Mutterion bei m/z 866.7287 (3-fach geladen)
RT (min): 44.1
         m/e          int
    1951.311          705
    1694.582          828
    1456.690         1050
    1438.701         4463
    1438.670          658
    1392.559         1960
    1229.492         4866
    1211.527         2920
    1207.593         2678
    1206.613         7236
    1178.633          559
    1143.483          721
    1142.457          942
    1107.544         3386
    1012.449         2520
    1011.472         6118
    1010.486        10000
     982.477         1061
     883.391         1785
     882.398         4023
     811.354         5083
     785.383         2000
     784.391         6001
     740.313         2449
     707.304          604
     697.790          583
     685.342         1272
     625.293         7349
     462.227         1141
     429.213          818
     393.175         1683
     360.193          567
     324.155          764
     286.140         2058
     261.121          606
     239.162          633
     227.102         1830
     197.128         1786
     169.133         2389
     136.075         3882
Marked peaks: 136.075 = imm. Y, 169.133 = PV-CO internal, 197.128 = PV internal, 227.102 = EP internal, 324.155 = PEP internal, 462.227 = y4, 625.293 = y5, 685.342 = b13^2, 707.304 = PVYSME internal, 740.313 = y6, 784.391 = b8, 785.383 = b15-H2O^2, 811.354 = y7, 882.398 = y8, 1010.486 = b10, 1107.544 = b11, 1142.457 = y10, 1206.613 = b12, 1229.492 = y11, 1392.559 = y12, 1438.701 = b14-H2O, 1456.690 = b14
Peptide: RGPVSGTEPEPVYSMEAADYREAS [0.90]
PTMs: none
Theoretical neutral mass: 2597.1704 Da
Mass error: -2.4 ppm
Matched intensity: 73%
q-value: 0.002
Species: Homo sapiens
Observed mass: 2597.164 Da
Residues the ladder does not order: R1-E8, P9-E10, M15-E16, R21-S24

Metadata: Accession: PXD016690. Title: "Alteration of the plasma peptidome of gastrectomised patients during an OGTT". The sample was sourced from Homo sapiens. Conditions of this sample: material: blood plasma; extract: acetonitrile precipitation and HLB solid-phase extraction (peptides). Note that the peptides were measured with no protease digestion. Mass spectrometer: Q Exactive.